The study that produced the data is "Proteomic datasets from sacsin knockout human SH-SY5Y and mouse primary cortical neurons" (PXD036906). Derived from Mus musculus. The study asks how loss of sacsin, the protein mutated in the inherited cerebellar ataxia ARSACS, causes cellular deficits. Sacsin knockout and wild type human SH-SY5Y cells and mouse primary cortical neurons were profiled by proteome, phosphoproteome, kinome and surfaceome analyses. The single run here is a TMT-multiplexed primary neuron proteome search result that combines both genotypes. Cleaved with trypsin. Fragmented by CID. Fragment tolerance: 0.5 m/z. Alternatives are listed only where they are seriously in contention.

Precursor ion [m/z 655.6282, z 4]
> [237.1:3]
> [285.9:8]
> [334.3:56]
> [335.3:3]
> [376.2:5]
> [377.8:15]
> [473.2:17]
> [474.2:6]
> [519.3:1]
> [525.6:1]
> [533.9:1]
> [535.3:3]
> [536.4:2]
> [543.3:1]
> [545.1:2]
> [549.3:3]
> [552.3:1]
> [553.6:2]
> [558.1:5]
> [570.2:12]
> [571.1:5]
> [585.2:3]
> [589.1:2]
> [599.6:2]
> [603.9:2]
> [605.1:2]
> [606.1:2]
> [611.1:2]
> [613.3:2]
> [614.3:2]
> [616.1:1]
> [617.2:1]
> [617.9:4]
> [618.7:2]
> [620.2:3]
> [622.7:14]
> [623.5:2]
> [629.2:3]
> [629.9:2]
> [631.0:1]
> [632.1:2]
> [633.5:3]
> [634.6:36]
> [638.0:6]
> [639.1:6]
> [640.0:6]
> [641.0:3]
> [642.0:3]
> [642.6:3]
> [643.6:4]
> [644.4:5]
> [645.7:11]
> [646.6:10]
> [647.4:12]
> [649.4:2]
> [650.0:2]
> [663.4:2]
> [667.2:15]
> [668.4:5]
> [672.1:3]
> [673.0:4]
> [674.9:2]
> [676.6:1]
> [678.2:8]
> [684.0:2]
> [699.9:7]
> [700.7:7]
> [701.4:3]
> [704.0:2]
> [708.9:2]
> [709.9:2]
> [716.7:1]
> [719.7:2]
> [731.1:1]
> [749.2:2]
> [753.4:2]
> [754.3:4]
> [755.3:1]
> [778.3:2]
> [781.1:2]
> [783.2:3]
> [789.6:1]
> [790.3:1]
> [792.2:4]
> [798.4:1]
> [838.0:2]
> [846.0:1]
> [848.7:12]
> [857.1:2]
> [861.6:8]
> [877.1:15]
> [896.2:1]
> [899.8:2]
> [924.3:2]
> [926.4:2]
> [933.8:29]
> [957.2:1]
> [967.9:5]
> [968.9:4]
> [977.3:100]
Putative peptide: [TMT6plex]-WEQPLTALREELGISPPPK[TMT6plex] (high)
Modified residues: a TMT 6/10/11-plex tag on the N-terminus and a TMT 6/10/11-plex tag on K19
Elemental formula: C115[13C]8H197N27[15N]2O33
Calculated monoisotopic mass: 2618.4838 Da
Intensity explained: 51%
Backbone bonds with an ion: 7 of 18
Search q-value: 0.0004
Protein: Ubiquinone biosynthesis protein COQ4 homolog, mitochondrial (Coq4, Q8BGB8)
Species: Mus musculus
What each peak is: 376.2 y1; 473.2 y2; 570.2 y3; 285.9 y3++; 667.2 y4; 334.3 y4++; 754.3 y5; 377.8 y5++; 848.7 b12++; 877.1 b13++; 933.8 b14++; 977.3 b15++; 474.2 y2 13C; 571.1 y3 13C; 668.4 y4 13C; 755.3 y5 13C